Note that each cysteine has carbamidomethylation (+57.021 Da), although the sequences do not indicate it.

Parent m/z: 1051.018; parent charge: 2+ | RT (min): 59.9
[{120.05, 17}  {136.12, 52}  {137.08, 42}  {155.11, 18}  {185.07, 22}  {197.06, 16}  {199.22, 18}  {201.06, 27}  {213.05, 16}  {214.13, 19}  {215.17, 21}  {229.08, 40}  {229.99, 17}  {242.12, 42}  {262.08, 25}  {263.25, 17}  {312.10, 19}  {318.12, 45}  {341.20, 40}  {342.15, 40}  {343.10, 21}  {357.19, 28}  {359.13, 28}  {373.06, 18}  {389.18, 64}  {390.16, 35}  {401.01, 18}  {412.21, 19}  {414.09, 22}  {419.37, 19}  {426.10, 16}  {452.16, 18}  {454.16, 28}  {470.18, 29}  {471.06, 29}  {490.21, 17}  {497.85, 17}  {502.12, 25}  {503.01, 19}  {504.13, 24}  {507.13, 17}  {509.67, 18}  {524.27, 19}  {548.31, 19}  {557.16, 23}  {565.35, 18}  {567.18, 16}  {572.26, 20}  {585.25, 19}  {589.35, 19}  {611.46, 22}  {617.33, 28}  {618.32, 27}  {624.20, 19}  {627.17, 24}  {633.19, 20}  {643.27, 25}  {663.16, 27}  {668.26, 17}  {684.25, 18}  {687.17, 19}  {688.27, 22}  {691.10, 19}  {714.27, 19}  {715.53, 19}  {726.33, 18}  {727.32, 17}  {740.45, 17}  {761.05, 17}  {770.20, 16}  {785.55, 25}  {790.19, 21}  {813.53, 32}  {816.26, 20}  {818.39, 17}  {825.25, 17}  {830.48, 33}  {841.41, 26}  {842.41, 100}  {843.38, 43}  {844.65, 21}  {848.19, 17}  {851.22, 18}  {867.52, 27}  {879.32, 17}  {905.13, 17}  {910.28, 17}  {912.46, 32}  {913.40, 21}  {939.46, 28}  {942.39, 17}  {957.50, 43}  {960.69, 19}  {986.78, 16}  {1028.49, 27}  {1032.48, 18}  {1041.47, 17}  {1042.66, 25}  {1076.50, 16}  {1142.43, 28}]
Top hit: IDLQFNVENADPNEIAYK(+8.01), 99%
Formula: C87[13C]6H141N21[15N]2O32
Calculated monoisotopic mass: 2100.0255 Da
Cleavages seen: 11 of 17
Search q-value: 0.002
Protein: AP-3 complex subunit mu (APM3, P38153)
Position in protein: 358-375
Taxon: Saccharomyces cerevisiae
Precursor neutral mass: 2100.021 Da
Fragment ions: imm(F) = 120.05, imm(Y) = 136.12, y1 = 155.11, a2 = 201.06, b2 = 229.08, y2 = 318.12, y3 = 389.18, b4-18 = 452.16, b4 = 470.18, b5 = 617.33, b6-17 = 714.27, b7 = 830.48, y7 = 842.41, y7 M+1 = 843.38, y8-18 = 939.46, b8-17 = 942.39, y8 = 957.50, y9 = 1028.49, y10 = 1142.43

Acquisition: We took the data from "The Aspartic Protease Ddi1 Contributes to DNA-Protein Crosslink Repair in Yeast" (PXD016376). The sample analysed here came from Saccharomyces cerevisiae. Chromatin pellets in 8 M urea, reduced/alkylated, Benzonase plus LysC then trypsin digestion, C18 desalting; 50 cm C18 nano-LC (nLC1000) on Orbitrap Fusion, HCD/EThcD fragmentation, ion-trap MS/MS, SILAC quantification. Recorded for this sample: material: chromatin fraction. Digestion was done with trypsin. The spectra come from Orbitrap Fusion, and fragmentation was by HCD. MS2 resolution: low (0.5 m/z tolerance).